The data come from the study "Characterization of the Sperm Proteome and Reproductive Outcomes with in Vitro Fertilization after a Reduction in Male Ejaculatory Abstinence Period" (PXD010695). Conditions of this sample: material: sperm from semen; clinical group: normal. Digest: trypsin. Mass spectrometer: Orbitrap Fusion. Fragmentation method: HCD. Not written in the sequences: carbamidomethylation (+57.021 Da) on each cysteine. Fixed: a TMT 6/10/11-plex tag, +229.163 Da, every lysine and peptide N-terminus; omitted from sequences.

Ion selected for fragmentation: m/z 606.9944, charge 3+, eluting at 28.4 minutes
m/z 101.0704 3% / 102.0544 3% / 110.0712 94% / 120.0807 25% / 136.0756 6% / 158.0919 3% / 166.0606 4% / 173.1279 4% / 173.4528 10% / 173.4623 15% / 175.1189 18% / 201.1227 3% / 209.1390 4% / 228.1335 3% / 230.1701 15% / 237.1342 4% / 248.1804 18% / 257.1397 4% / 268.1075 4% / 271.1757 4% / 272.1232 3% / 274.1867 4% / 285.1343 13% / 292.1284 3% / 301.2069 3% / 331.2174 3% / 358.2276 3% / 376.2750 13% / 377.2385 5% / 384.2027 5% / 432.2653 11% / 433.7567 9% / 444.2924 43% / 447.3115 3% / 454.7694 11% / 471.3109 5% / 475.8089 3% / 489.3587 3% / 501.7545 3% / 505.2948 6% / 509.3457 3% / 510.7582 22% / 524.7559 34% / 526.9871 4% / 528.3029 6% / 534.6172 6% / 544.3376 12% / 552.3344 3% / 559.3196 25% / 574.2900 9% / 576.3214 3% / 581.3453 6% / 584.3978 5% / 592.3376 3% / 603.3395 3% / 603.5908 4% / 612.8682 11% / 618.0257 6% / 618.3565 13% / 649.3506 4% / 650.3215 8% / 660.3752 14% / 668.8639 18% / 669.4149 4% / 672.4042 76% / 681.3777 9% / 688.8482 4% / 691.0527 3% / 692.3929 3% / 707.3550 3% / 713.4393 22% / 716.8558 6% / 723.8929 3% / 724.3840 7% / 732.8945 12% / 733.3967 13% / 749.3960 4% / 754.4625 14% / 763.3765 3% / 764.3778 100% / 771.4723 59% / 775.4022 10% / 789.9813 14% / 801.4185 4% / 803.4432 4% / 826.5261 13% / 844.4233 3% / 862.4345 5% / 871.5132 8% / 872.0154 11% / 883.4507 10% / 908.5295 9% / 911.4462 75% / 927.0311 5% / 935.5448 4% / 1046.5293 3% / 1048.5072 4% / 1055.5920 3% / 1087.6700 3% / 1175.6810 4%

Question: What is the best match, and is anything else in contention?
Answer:
  FQSGDFHVIN[Deamidated]GVLR, probability 0.99

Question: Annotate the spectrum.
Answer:
175.1189: y1
444.2924: y4
559.3196: y5
672.4042: y6
771.4723: y7
908.5295: y8
454.7694: y8 2+
1055.5920: y9
528.3029: y9 2+
377.2385: b1
505.2948: b2
649.3506: b4
764.3778: b5
911.4462: b6
1048.5072: b7
524.7559: b7 2+
574.2900: b8 2+
716.8558: b11 2+
158.0919: y1-NH3
271.1757: y2-NH3
883.4507: a6
209.1390: HV-CO internal
237.1342: HV internal
257.1397: FH-CO internal
272.1232: N[Deamidated]GV internal
285.1343: FH internal
384.2027: FHV internal
101.0704: imm. Q
110.0712: imm. H
120.0807: imm. F
230.1701: cleaved tag

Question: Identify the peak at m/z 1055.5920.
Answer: That's y9 at m/z 1055.5920, in other words the last 9 residues (FHVINGVLR), charge 1+.